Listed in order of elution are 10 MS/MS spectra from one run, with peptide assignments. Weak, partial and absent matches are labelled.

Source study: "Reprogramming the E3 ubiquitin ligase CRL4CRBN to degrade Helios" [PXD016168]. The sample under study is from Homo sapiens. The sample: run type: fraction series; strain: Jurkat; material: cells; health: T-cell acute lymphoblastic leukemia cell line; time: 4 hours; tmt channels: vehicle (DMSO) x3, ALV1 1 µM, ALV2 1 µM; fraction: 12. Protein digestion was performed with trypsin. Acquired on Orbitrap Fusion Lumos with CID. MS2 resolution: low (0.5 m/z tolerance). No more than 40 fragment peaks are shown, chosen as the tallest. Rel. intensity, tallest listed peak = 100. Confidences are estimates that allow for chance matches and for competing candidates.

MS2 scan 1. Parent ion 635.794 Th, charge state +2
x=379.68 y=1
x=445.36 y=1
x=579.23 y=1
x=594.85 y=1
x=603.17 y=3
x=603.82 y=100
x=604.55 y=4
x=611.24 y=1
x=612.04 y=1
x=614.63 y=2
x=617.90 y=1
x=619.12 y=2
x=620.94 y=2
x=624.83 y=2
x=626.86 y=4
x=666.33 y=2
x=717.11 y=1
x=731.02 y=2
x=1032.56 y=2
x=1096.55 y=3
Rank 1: [TMT6plex]-SMMSPM[Oxidation]ADR
Reliability: very likely
Other candidates: none
Bond coverage: 2 of 8; Observed mass: 1269.573 Da; Order not shown by the fragments: S1-S4, P5-D8
Peak labels: b_4 at 666.33, b_8 at 1096.55, parent-H2O²⁺ at 626.86

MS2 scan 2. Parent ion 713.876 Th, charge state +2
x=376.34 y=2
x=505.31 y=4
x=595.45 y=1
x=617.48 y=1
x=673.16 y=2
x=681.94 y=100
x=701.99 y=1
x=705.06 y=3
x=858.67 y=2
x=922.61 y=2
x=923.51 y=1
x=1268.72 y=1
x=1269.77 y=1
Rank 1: [TMT6plex]-C[Carbamidomethyl]DM[Oxidation]SALQK[TMT6plex]
Reliability: very likely
Other candidates: none
Bond coverage: 4 of 7; Observed mass: 1425.737 Da; Order not shown by the fragments: C1-D2, M3-A5
Peak labels: y_1 at 376.34, y_3 at 617.48, y_6 at 922.61, b_2 at 505.31, b_6 at 923.51, parent-H2O²⁺ at 705.06

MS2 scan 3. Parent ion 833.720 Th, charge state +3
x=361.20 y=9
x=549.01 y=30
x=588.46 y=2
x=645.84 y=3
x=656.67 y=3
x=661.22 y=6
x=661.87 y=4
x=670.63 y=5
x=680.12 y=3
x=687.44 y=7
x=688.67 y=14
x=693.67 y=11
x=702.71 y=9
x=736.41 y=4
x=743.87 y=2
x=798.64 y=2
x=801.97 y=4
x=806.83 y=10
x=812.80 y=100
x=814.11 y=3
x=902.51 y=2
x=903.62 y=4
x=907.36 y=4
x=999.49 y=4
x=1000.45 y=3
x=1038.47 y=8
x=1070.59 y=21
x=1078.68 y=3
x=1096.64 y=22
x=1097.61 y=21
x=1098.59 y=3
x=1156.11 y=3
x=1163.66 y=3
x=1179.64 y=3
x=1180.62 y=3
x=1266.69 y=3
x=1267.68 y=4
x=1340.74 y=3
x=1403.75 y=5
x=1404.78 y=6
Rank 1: [TMT6plex]-GGLMVSEM[Oxidation]ESHPPSQGPGDGER
Reliability: very likely
Other candidates: none
Bond coverage: 8 of 21; Observed mass: 2498.138 Da; Order not shown by the fragments: G1-M4, V5-E7, M8-E9, S14-D19, G20-R22
Peak labels: y_3 at 361.20, y_9 at 902.51, y_10 at 999.49, y_11 at 1096.64, y_11²⁺ at 549.01, y_13²⁺ at 661.22, b_4 at 588.46, b_7 at 903.62, b_9 at 1179.64, b_10 at 1266.69, b_11 at 1403.75, b_11²⁺ at 702.71, b_11-H2O²⁺ at 693.67, y_10 isotope at 1000.45

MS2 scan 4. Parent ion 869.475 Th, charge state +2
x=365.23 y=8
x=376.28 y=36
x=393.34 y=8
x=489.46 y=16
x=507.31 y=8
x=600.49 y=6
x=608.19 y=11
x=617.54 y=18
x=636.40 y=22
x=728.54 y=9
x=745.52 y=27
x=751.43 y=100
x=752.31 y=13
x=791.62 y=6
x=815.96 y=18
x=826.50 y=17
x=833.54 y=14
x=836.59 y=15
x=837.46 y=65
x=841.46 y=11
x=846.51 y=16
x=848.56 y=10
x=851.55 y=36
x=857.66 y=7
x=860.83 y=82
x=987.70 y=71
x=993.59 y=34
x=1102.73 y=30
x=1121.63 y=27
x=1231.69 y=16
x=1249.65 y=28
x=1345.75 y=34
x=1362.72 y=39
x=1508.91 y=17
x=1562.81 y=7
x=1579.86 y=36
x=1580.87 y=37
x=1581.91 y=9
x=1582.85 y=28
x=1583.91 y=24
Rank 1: [TMT6plex]-YNEDLEQQIK[TMT6plex]
Reliability: near certain
Other candidates: none
Bond coverage: 8 of 9; Observed mass: 1736.935 Da; Order not shown by the fragments: L5-E6
Peak labels: y_1 at 376.28, y_2 at 489.46, y_3 at 617.54, y_4 at 745.52, y_6 at 987.70, y_7 at 1102.73, y_9 at 1345.75, b_1 at 393.34, b_2 at 507.31, b_3 at 636.40, b_4 at 751.43, b_6 at 993.59, b_7 at 1121.63, b_8 at 1249.65, b_9 at 1362.72, y_3-NH3 at 600.49, y_4-NH3 at 728.54, y_5-NH3 at 857.66, b_5-H2O at 846.51, a_1 at 365.23, a_5 at 836.59, y_8 or b_8-H2O at 1231.69, parent-H2O²⁺ at 860.83, b_4 isotope at 752.31

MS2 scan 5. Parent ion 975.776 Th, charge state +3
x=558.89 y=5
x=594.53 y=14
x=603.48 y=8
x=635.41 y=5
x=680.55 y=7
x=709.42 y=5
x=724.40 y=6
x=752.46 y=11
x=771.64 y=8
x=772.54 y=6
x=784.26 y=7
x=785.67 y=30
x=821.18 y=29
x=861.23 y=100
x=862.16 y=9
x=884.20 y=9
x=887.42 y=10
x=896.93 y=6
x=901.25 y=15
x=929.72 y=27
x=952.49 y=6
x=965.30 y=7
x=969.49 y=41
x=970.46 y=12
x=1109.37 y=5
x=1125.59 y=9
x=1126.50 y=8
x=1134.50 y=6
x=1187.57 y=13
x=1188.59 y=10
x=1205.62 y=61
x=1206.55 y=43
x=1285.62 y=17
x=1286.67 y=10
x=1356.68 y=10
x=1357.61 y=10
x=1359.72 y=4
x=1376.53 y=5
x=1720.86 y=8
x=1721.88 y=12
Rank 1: [TMT6plex]-NQYHDC[Carbamidomethyl]SAPGPLAC[Carbamidomethyl]GVPYTC[Carbamidomethyl]C[Carbamidomethyl]IR
Reliability: near certain
Other candidates: none
Bond coverage: 11 of 22; Observed mass: 2924.306 Da; Order not shown by the fragments: N1-Y3, H4-D5, C6-S7, P9-G10, P11-L12, P17-Y18, T19-R23
Peak labels: y_5 at 709.42, y_7 at 969.49, y_9 at 1125.59, y_10 at 1285.62, y_11 at 1356.68, y_13²⁺ at 784.26, y_15 at 1720.86, y_15²⁺ at 861.23, b_3 at 635.41, b_5 at 887.42, b_7 at 1134.50, b_8 at 1205.62, b_8²⁺ at 603.48, b_10 at 1359.72, b_10²⁺ at 680.55, b_12²⁺ at 785.67, b_13²⁺ at 821.18, b_14²⁺ at 901.25, b_15²⁺ at 929.72, b_18²⁺ at 1109.37, y_7-NH3 at 952.49, b_8-H2O at 1187.57, b_8-H2O²⁺ at 594.53, y_7 isotope at 970.46, y_9 isotope at 1126.50, b_8 isotope at 1206.55, y_10 isotope at 1286.67, y_11 isotope at 1357.61

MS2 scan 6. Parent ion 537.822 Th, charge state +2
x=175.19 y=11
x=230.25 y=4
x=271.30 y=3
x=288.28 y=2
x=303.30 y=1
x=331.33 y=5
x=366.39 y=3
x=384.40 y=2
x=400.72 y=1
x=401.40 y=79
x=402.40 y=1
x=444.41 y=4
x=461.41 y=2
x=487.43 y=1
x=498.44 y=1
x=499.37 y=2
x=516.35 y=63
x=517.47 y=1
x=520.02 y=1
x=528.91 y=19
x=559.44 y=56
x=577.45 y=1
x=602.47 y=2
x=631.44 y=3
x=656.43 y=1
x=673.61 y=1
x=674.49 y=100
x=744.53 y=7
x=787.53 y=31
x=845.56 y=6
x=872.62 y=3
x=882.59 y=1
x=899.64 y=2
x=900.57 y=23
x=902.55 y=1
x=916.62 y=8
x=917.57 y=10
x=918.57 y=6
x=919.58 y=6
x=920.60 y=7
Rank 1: [TMT6plex]-TIDDLLR
Reliability: near certain
Other candidates: none
Bond coverage: 6 of 6; Observed mass: 1073.629 Da; Order not shown by the fragments: none
Peak labels: y_1 at 175.19, y_2 at 288.28, y_3 at 401.40, y_4 at 516.35, y_5 at 631.44, y_6 at 744.53, b_1 at 331.33, b_2 at 444.41, b_3 at 559.44, b_4 at 674.49, b_5 at 787.53, b_6 at 900.57, y_2-NH3 at 271.30, a_6 at 872.62, parent-H2O²⁺ at 528.91, y_3 isotope at 402.40, y_4 isotope at 517.47

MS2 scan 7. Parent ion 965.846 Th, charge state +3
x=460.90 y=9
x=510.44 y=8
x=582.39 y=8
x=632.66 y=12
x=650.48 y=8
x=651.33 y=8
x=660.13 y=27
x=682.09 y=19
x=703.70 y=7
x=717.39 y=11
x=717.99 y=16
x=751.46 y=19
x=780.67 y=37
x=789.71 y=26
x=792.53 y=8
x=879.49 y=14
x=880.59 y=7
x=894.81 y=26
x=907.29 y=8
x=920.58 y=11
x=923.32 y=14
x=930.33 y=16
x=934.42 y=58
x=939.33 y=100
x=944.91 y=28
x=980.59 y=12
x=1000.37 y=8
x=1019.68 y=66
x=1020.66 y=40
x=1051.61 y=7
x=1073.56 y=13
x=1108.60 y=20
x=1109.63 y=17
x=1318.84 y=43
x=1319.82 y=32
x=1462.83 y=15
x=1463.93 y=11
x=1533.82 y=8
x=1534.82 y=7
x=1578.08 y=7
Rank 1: [TMT6plex]-QHSPIQVPM[Oxidation]VAGSPLGATQTC[Carbamidomethyl]NK[TMT6plex]
Reliability: near certain
Other candidates: none
Bond coverage: 15 of 22; Observed mass: 2894.516 Da; Order not shown by the fragments: Q1-S3, P4-I5, P8-M9, P14-L15, C21-K23
Peak labels: y_3 at 650.48, y_4 at 751.46, y_5 at 879.49, y_6 at 980.59, y_7 at 1051.61, y_8 at 1108.60, y_10 at 1318.84, y_10²⁺ at 660.13, y_11²⁺ at 703.70, y_12 at 1462.83, y_13 at 1533.82, y_16²⁺ at 939.33, b_3 at 582.39, b_5 at 792.53, b_6 at 920.58, b_6²⁺ at 460.90, b_7 at 1019.68, b_7²⁺ at 510.44, b_9²⁺ at 632.66, b_10²⁺ at 682.09, b_11²⁺ at 717.39, b_13 at 1578.08, b_13²⁺ at 789.71, b_15²⁺ at 894.81, b_16²⁺ at 923.32, b_19²⁺ at 1073.56, b_13-H2O²⁺ at 780.67, b_18-H2O²⁺ at 1000.37, y_5 isotope at 880.59, b_7 isotope at 1020.66, y_8 isotope at 1109.63, y_10 isotope at 1319.82, y_12 isotope at 1463.93, y_13 isotope at 1534.82

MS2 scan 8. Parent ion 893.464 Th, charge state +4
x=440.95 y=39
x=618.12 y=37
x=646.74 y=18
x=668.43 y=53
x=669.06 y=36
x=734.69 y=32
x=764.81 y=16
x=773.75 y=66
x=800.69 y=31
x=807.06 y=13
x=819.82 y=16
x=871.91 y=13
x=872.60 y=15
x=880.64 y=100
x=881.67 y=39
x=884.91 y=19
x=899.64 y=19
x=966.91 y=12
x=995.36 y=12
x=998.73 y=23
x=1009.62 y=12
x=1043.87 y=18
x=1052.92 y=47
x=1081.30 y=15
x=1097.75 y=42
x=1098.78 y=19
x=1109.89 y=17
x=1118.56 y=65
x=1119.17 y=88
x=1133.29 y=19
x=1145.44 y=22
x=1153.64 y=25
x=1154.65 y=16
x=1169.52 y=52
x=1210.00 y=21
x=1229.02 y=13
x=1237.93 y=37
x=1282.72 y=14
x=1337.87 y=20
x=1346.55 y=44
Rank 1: [TMT6plex]-TEIIGGVVVHTPISQNGGDGQEGSEPGSHTILR
Reliability: near certain
Other candidates: none
Bond coverage: 15 of 32; Observed mass: 3569.827 Da; Order not shown by the fragments: T1-G6, P12-I13, S14-G17, G20-Q21, G23-S24, P26-L32
Peak labels: y_8 at 880.64, y_8²⁺ at 440.95, y_9 at 1009.62, y_11 at 1153.64, y_12 at 1282.72, y_14²⁺ at 734.69, y_22²⁺ at 1118.56, y_23²⁺ at 1169.52, y_24²⁺ at 1237.93, b_6 at 800.69, b_7 at 899.64, b_8 at 998.73, b_9 at 1097.75, b_10²⁺ at 618.12, b_13²⁺ at 773.75, b_17²⁺ at 966.91, b_18²⁺ at 995.36, b_19²⁺ at 1052.92, b_21²⁺ at 1145.44, b_22²⁺ at 1210.00, b_25²⁺ at 1346.55, b_32³⁺ at 1133.29, b_19-H2O²⁺ at 1043.87, b_11²⁺ or b_4-H2O at 668.43, b_20²⁺ or y_32³⁺ at 1081.30, y_8 isotope at 881.67, b_9 isotope at 1098.78, y_11 isotope at 1154.65

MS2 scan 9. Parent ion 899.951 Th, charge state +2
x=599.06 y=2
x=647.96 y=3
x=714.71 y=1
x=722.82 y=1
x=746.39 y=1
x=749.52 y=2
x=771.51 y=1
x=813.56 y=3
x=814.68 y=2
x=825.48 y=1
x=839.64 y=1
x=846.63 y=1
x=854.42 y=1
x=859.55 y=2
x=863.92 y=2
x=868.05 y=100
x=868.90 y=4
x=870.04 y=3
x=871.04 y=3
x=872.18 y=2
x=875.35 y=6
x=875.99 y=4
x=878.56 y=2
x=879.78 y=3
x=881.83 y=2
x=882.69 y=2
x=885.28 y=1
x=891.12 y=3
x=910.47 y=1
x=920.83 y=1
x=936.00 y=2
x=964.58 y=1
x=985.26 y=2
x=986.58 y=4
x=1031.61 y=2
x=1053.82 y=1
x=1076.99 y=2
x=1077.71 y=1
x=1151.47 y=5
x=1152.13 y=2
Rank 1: [TMT6plex]-C[Carbamidomethyl]GQM[Oxidation]IFAQALVC[Carbamidomethyl]R
Reliability: very likely
Other candidates: none
Bond coverage: 0 of 12; Observed mass: 1797.887 Da; Order not shown by the fragments: C1-R13
Peak labels: parent-H2O²⁺ at 891.12

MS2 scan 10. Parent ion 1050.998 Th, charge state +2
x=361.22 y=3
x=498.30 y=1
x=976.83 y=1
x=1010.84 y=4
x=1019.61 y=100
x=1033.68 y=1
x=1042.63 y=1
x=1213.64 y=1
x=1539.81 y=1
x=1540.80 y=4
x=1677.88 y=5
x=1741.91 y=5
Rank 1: [TMT6plex]-GM[Oxidation]QPTEFFQSLGGDGER
Reliability: toss-up
Other candidates: none
Observed mass: 2099.981 Da
Peak labels: y_3 at 361.22, b_7-NH3 at 1019.61, a_12 at 1540.80